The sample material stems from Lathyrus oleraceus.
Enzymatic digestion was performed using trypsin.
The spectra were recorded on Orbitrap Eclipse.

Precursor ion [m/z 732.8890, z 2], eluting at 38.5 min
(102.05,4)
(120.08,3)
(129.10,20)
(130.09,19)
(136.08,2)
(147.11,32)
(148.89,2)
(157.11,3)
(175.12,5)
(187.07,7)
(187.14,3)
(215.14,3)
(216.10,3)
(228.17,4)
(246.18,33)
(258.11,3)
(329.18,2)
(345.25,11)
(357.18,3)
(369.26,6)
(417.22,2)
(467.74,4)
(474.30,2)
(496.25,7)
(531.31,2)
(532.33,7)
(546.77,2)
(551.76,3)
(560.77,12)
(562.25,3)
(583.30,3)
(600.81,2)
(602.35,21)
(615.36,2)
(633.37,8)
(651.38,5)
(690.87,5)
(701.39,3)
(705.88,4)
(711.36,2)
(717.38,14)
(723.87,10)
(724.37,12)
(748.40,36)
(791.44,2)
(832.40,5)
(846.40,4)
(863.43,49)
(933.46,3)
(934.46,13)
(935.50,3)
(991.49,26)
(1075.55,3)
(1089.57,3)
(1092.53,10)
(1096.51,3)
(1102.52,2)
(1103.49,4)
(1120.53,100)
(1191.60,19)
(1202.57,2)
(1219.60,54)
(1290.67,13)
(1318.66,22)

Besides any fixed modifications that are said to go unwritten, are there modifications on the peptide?
Yes, modified as follows: deamidation on N6.

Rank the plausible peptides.
RLVYTN[+0.9840]DAGEVVK
Confidence: 0.99

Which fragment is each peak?
102.05,imm. E
129.10,y1-H2O
130.09,y1-NH3
136.08,imm. Y
147.11,y1
187.07,DA internal
228.17,y2-H2O
246.18,y2
258.11,AGE internal
345.25,y3
369.26,b3
467.74,b8^2
474.30,y4
496.25,b9^2
531.31,y5
532.33,b4
551.76,b10-H2O^2
560.77,b10^2
602.35,y6
615.36,b5-H2O
633.37,b5
717.38,y7
724.37,prec-NH3^2
748.40,b6
832.40,y8
846.40,b7-NH3
863.43,b7
933.46,y9
934.46,b8
991.49,b9
1092.53,a10
1096.51,y10
1102.52,b10-H2O
1103.49,b10-NH3
1120.53,b10
1191.60,a11
1202.57,b11-NH3
1219.60,b11
1290.67,y12-H2O
1318.66,b12

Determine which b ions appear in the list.
b3, b4, b5, b6, b7, b8, b9, b10, b11 and b12.

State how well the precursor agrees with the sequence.
Referenced to the computed m/z of 732.8883, the error is +1.0 ppm.

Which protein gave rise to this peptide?
Ferredoxin--NADP reductase, leaf isozyme, chloroplastic (PETH, P10933, Pisum sativum), residues 163 to 175 (other genes whose proteins hold it: 5).